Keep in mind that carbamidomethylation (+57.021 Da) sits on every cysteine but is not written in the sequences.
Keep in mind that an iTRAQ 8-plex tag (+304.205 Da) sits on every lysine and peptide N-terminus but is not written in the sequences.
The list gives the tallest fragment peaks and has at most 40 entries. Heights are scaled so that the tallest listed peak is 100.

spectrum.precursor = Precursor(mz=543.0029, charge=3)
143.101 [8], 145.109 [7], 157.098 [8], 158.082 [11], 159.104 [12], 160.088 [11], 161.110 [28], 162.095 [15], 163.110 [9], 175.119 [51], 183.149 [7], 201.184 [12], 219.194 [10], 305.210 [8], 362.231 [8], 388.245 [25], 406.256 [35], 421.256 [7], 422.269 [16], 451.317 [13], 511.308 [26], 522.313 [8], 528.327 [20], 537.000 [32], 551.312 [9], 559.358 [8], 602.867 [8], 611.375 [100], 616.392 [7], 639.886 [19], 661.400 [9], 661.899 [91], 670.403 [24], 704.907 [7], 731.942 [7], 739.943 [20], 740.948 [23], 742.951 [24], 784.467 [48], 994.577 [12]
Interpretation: TPIARPQLGTLR (0.99)
Chemical formula: C65[13C]7H127N22[15N]O19
Calculated mass: 1625.9884 Da
Intensity explained: 56%
Cleavages seen: 6 of 11
Source protein: Formyl transferase N-terminal domain-containing protein (PTTT1_LOCUS29656, A0A8J9TPY3)
Residues whose order the peaks leave open: P2-I3, A4-R5, P6-Q7, L8-T10
Peak assignments:
y1: 175.119
y5: 559.358
y7: 784.467
y11²⁺: 611.375
b1: 406.256
b3: 616.392
b5²⁺: 422.269
b10²⁺: 670.403
y9-NH3: 994.577
y11-NH3²⁺: 602.867
b10-H2O²⁺: 661.400
b10-NH3²⁺: 661.899
parent-H2O³⁺: 537.000
tag ion: 305.210

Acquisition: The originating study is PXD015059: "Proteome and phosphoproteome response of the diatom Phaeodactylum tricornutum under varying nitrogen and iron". The sample derives from Phaeodactylum tricornutum. Sample conditions: material: cells. Enzyme used for proteolysis: trypsin. The mass spectrometer used for acquisition was LTQ Orbitrap Velos.